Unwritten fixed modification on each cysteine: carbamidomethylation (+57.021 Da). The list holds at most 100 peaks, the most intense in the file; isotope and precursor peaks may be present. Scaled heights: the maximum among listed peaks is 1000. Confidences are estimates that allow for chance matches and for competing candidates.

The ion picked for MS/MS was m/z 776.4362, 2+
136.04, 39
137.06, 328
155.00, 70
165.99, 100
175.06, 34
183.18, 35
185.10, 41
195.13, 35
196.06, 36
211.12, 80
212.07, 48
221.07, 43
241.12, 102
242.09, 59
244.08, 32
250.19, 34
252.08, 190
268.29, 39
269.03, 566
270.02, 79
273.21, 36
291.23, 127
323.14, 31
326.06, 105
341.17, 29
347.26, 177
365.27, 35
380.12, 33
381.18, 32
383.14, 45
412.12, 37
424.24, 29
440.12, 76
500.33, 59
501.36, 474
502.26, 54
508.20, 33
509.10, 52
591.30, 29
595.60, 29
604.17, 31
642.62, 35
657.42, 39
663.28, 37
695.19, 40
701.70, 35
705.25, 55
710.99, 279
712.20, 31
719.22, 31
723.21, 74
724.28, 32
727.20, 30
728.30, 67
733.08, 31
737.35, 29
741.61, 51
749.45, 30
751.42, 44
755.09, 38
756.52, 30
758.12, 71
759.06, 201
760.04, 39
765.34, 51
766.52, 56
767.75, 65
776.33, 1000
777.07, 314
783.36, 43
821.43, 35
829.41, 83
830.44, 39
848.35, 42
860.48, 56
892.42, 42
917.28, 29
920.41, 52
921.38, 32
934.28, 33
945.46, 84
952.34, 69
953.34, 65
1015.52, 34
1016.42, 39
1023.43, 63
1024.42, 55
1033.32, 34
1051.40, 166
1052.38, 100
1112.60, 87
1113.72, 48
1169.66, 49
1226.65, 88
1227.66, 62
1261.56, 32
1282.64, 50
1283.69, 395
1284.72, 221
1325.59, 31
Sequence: MHGGGPSVTAGVPLK(+8.01)K(+8.01), confident, 99%
Error: +0.3 ppm
Backbone bonds with an ion: 13 of 15
Protein: Monofunctional C1-tetrahydrofolate synthase, mitochondrial (MTHFD1L, Q6UB35)
Taxon: Homo sapiens
Measured neutral mass: 1550.858 Da
Order taken from the database: S7-V8, P13-L14
Ion assignments:
155.00,y1
291.23,y2
501.36,y4
657.42,y6
728.30,y7
829.41,y8
1015.52,y10
1112.60,y11
1169.66,y12
1226.65,y13
1283.69,y14
710.99,y15(2+)
269.03,b2
326.06,b3
383.14,b4
440.12,b5
723.21,b8
952.34,b11
1051.40,b12
1261.56,b14
137.06,y1-H2O
273.21,y2-H2O
705.25,b8-H2O
934.28,b11-H2O
1033.32,b12-H2O
241.12,a2
412.12,a5
509.10,a6
1023.43,a12
502.26,y4 M+1
724.28,b8 M+1
830.44,y8 M+1
1052.38,b12 M+1
1113.72,y11 M+1
1227.66,y13 M+1
1284.72,y14 M+1

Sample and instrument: The sample was taken from Homo sapiens. Acquisition instrument: Orbitrap Fusion. MS2 resolution: low (0.5 m/z tolerance).